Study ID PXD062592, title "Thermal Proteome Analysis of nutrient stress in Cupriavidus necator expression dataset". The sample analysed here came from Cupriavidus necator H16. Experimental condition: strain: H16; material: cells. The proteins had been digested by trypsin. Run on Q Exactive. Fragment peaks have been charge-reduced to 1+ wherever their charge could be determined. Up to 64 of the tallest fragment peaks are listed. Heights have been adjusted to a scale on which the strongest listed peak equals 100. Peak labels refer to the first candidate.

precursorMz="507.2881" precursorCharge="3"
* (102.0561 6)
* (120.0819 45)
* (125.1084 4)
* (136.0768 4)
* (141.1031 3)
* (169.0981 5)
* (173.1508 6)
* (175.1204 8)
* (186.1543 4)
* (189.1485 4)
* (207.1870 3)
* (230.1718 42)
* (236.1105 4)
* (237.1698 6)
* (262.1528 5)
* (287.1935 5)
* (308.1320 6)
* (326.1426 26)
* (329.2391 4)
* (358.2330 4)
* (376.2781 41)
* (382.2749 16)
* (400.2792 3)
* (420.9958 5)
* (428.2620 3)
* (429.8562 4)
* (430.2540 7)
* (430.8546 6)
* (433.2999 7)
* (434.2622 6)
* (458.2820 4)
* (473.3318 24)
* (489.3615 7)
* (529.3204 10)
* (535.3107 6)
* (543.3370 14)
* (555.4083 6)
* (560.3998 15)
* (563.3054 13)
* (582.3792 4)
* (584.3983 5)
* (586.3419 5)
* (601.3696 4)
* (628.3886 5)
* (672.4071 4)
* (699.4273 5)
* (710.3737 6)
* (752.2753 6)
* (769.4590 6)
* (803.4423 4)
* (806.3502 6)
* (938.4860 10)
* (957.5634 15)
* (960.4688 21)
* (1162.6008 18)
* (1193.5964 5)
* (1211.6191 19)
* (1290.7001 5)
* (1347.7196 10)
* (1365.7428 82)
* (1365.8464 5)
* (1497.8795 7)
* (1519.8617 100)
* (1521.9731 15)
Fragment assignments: 376.2781 (y1 +K[+229.1629]); 489.3615 (y2 +I); 560.3998 (y3 +A); 957.5634 (y6 +FID[+21.9819]); 287.1935 (b1 +[+229.1629]-G); 434.2622 (b2 +F); 563.3054 (b3 +E); 710.3737 (b4 +F); 960.4688 (b6 +ID[+21.9819]); 535.3107 (a3); 1519.8617 (precursor); 102.0561 (E immonium); 120.0819 (F immonium); 230.1718 (intact tag)
Leading candidate: [+229.1629]-GFEFIDAIK[+229.1629] + a sodium ion in place of a proton (+21.982 Da) (site open)
P(correct): 0.90
Protein: Elongation factor G (fusA, Q0K611)
Observed mass: 1518.842 Da